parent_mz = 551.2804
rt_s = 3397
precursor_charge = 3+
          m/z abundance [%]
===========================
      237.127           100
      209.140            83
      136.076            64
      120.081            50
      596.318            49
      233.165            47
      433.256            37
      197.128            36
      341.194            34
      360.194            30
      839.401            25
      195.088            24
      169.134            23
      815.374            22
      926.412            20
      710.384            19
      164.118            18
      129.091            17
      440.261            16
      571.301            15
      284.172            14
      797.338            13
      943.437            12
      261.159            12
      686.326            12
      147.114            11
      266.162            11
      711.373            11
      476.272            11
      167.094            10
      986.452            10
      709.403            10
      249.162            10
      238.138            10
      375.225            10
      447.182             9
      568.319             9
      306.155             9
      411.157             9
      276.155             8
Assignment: HVPVYIQEDMVGHK (near certain)
Mods: none
Chemical formula: C74H114N20O21S
Monoisotopic mass: 1650.8188 Da
Mass error: +0.3 ppm
Matched intensity: 57%
Bonds covered: 10 of 13
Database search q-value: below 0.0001
Taxon: Streptococcus pneumoniae
Measured neutral mass: 1650.819 Da
Stretches of unproven order: H1-V4
What each peak is: 136.076 (immonium Y) | 147.114 (y1) | 167.094 (int. GH-CO) | 169.134 (int. VP-CO) | 195.088 (int. GH) | 197.128 (int. VP) | 209.140 (a2) | 266.162 (y2-H2O) | 284.172 (y2) | 341.194 (y3) | 360.194 (int. PVY) | 433.256 (b4) | 440.261 (y4) | 571.301 (y5) | 596.318 (b5) | 686.326 (y6) | 709.403 (b6) | 815.374 (y7) | 926.412 (y8-NH3) | 943.437 (y8)

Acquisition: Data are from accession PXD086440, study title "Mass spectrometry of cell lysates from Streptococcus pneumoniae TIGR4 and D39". The study covers Streptococcus pneumoniae TIGR4 and Streptococcus pneumoniae D39. The proteins were cleaved with trypsin. Measurements were performed with Q Exactive HF as the instrument.